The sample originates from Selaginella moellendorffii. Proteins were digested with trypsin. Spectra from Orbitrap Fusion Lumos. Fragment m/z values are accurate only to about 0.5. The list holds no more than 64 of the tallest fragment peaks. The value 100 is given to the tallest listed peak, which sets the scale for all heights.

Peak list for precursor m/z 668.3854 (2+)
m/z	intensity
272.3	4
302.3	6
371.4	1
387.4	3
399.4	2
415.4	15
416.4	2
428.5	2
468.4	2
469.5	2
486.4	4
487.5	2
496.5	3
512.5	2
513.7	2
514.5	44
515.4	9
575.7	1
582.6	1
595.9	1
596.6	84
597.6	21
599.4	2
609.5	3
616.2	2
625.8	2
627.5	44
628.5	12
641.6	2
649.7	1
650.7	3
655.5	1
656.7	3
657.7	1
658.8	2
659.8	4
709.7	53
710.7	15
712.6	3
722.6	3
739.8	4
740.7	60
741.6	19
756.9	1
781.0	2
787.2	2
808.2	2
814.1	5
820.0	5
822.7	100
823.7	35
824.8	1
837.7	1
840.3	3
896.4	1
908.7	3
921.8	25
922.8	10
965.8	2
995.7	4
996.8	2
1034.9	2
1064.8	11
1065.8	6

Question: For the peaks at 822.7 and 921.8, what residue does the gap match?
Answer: Observed 99.1, residue mass 99.1, matched to valine (V).

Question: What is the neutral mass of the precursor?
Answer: The value is 1334.756 Da, the product of (m/z − 1.00728) and 2.

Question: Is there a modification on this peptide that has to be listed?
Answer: None to report.

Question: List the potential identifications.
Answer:
1) DADLVIIPAGVPR	confident, 99%

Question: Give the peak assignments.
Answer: 272.3 = y2 | 302.3 = b3 | 387.4 = a4 | 415.4 = b4 | 416.4 = b4+i | 428.5 = y4 | 486.4 = a5 | 496.5 = b5-H2O | 514.5 = b5 | 515.4 = b5+i | 596.6 = y6 | 597.6 = y6+i | 609.5 = b6-H2O | 627.5 = b6 | 628.5 = b6+i | 659.8 = parent-H2O^2 | 709.7 = y7 | 710.7 = y7+i | 712.6 = a7 | 722.6 = b7-H2O | 740.7 = b7 | 741.6 = b7+i | 822.7 = y8 | 823.7 = y8+i | 908.7 = b9 | 921.8 = y9 | 922.8 = y9+i | 1064.8 = b11 | 1065.8 = b11+i

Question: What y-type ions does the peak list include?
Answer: y2, y4, y6, y7, y8 and y9.

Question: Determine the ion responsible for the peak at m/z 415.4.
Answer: What appears at m/z 415.4 is b4, namely the first 4 residues (DADL), charge 1+.